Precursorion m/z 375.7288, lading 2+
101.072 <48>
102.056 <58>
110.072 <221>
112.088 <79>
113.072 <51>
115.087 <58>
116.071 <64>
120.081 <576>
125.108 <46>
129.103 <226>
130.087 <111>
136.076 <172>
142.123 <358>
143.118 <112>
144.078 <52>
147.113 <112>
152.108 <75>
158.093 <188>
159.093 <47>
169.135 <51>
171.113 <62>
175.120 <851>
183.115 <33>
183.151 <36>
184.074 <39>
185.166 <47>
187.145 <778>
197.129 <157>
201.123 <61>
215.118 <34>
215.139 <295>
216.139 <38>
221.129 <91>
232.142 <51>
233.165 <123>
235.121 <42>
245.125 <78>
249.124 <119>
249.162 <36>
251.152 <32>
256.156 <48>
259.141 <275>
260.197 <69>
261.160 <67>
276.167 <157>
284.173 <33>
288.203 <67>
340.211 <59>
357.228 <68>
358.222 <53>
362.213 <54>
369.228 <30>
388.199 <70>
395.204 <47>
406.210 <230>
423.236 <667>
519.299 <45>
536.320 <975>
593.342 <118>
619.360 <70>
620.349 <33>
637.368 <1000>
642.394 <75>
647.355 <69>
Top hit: ITGGKFK
Assignment confidence: likely
Annotation: imm(F) (120.081) | y1-18 (129.103) | y1-17 (130.087) | y1 (147.113) | a2 (187.145) | b2-18 (197.129) | b2 (215.139) | y5-17 (519.299) | y5 (536.320) | y6-18 (619.360) | y6-17 (620.349) | y6 (637.368)

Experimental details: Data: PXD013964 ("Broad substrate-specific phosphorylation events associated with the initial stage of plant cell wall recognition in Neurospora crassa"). Taxonomy: Neurospora crassa. Recorded for this sample: strain: FGSC 2489; genotype: wild type; medium: Vogel's salts, pre-grown on 2% sucrose; treatment: D-xylose; dose: 2 mM; time: 2 minute. Protease used: trypsin. Data acquired on Q Exactive.